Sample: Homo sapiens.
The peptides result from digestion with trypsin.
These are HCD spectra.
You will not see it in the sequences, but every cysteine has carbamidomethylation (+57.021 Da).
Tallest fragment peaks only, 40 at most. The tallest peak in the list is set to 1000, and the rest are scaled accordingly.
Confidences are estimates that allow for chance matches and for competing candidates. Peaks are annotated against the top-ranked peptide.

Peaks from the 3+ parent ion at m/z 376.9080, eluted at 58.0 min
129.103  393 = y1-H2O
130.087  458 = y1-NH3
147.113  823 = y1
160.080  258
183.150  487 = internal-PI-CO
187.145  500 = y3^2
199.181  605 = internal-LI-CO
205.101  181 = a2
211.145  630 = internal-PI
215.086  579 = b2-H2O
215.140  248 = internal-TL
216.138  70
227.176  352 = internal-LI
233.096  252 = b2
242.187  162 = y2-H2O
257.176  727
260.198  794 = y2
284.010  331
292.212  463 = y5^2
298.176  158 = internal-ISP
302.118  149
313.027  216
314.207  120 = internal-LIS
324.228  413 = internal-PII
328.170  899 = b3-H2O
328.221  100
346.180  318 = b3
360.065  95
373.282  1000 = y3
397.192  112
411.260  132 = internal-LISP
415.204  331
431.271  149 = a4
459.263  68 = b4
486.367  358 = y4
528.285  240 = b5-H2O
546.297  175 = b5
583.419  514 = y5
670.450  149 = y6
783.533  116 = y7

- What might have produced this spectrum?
  MTLISPIILK (99%)

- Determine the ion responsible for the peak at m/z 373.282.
  The peak at m/z 373.282 comes from y3, that is, the last 3 residues (ILK), charge 1+.

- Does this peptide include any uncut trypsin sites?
  Zero.

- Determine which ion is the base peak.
  That's y3 at m/z 373.282, in other words the last 3 residues (ILK), charge 1+.